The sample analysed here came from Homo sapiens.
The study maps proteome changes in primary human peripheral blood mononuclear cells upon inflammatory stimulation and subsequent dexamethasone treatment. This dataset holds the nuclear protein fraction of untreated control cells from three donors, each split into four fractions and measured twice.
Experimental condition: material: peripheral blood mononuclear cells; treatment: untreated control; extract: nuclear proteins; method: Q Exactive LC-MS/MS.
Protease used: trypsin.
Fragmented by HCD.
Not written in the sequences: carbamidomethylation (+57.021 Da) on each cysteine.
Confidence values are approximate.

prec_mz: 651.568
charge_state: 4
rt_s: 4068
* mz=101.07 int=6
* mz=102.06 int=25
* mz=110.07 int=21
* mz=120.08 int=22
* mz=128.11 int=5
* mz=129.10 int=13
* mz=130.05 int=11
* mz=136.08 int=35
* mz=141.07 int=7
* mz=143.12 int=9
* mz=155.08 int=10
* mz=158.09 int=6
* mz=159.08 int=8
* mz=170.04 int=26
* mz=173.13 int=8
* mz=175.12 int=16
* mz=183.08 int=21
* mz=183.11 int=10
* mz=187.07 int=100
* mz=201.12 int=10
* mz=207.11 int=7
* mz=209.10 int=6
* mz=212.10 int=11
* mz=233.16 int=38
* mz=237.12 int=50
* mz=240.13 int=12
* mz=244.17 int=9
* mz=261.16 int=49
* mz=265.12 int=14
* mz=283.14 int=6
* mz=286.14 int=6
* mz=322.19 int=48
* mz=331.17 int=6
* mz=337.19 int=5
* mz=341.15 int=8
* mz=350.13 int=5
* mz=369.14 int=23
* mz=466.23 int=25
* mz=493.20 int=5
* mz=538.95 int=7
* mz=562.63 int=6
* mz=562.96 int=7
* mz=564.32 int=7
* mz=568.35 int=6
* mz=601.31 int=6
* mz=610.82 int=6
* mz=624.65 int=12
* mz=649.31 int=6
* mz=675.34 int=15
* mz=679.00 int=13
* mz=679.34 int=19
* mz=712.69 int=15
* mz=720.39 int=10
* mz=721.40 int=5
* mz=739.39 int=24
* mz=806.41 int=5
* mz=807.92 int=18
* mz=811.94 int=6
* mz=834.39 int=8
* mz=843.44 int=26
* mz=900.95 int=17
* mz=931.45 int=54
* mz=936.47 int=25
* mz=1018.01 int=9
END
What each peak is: [(101.07, "imm. Q"), (102.06, "imm. E"), (110.07, "imm. H"), (120.08, "imm. F"), (136.08, "imm. Y"), (155.08, "a2"), (158.09, "y1-NH3"), (159.08, "GE-CO internal"), (173.13, "VT-CO internal"), (175.12, "y1"), (183.08, "b2"), (183.11, "VT-H2O internal"), (187.07, "GE internal"), (201.12, "VT internal"), (209.10, "AH internal"), (212.10, "a3"), (237.12, "TY-CO internal"), (265.12, "TY internal"), (286.14, "GEV internal"), (322.19, "y2"), (341.15, "a4"), (350.13, "YAD internal"), (369.14, "b4"), (538.95, "y13(3+)"), (562.63, "y14(3+)"), (562.96, "y14(3+) M+1"), (564.32, "y4"), (610.82, "y10(2+)"), (624.65, "y16(3+)"), (675.34, "y11(2+)"), (679.00, "y17(3+)"), (679.34, "y17(3+) M+1"), (712.69, "y18(3+)"), (739.39, "y12(2+)"), (807.92, "y13(2+)"), (843.44, "y14(2+)"), (900.95, "y15(2+)"), (936.47, "y16(2+)"), (1018.01, "y17(2+)")]
Candidate peptides:
1. [Gln->pyro-Glu]-QAGEVTYADAHKERTNEGVIEFR | high, 99%
PTMs: cyclisation to pyroglutamate on the N-terminus
Calculated mass: 2602.2412 Da
Matched intensity: 67%
Protein: Serine/arginine-rich splicing factor 6 (SRSF6, Q13247)
Precursor neutral mass: 2602.243 Da
Order not shown by the fragments: Q1-A2, G3-E4, R14-V19, I20-E21